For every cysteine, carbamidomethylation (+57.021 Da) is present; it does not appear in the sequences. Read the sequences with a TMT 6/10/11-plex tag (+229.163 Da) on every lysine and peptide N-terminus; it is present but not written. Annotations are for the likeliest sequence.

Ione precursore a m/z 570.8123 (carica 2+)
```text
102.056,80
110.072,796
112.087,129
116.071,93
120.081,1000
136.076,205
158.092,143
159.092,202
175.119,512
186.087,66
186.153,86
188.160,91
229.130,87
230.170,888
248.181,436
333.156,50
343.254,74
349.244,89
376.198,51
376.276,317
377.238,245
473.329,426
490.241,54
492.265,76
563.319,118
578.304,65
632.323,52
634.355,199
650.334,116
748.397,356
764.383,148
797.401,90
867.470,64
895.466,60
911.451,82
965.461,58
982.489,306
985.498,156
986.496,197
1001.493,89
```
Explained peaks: 175.119 (y1 +R); 578.304 (y5); 764.383 (y6 +W); 377.238 (b1 +F); 563.319 (b2 +W); 634.355 (b3 +A); 748.397 (b4 +N); 895.466 (b5 +F); 158.092 (y1-17); 229.130 (y2-17); 376.198 (y3-17); 490.241 (y4-17); 349.244 (a1); 867.470 (a5); 333.156 (int(ANF)); 112.087 (immonium R-17); 120.081 (immonium F); 159.092 (immonium W); 230.170 (tag ion)
Proposed peptide: FWANFAR
Certainty: 99%
Next best: none
Chemical formula: C53[13C]4H78N13[15N]O11 | Precursor error: +1.9 ppm | Share of listed intensity explained: 53% | Bond coverage: 6 of 6 | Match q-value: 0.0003 | Source protein: Liver carboxylesterase 1 (CES1, P23141) | Measured neutral mass: 1139.610 Da

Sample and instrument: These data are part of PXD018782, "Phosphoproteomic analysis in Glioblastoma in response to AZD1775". organism=Homo sapiens. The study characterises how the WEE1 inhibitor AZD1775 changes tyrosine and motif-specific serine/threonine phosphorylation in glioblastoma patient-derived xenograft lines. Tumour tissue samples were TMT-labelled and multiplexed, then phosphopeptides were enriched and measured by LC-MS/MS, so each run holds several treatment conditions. Digest: trypsin. The fragmentation method was HCD.